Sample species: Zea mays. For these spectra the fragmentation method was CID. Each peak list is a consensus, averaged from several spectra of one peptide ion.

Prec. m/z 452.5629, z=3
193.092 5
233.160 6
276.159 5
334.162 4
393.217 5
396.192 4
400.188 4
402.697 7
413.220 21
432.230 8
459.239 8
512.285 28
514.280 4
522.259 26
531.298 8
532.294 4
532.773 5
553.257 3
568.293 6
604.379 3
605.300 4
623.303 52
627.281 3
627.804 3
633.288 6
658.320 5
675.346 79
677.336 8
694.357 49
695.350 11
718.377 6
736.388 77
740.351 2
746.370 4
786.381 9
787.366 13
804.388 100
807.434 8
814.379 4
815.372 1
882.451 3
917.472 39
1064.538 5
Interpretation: GYAFIEYVHTR
ID confidence: 99%
Molecular formula: C64H90N16O17
Matched intensity: 53%
Cleavages seen: 8 of 10
Residues whose order the peaks leave open: G1-Y2, T10-R11
Assigned peaks:
193.092 5 a2
233.160 6 n/a
276.159 5 y2
334.162 4 n/a
393.217 5 n/a
396.192 4 y3-NH3
400.188 4 internal YVH
402.697 7 y6 2+
413.220 21 y3
432.230 8 n/a
459.239 8 y7 2+
512.285 28 y4
514.280 4 n/a
522.259 26 n/a
531.298 8 n/a
532.294 4 n/a
532.773 5 y8 2+
553.257 3 internal FIEY
568.293 6 y9 2+
604.379 3 n/a
605.300 4 n/a
623.303 52 n/a
627.281 3 n/a
627.804 3 n/a
633.288 6 n/a
658.320 5 y5-NH3
675.346 79 y5
677.336 8 n/a
694.357 49 n/a
695.350 11 n/a
718.377 6 n/a
736.388 77 n/a
740.351 2 n/a
746.370 4 n/a
786.381 9 y6-H2O
787.366 13 y6-NH3
804.388 100 y6
807.434 8 n/a
814.379 4 n/a
815.372 1 n/a
882.451 3 n/a
917.472 39 y7
1064.538 5 y8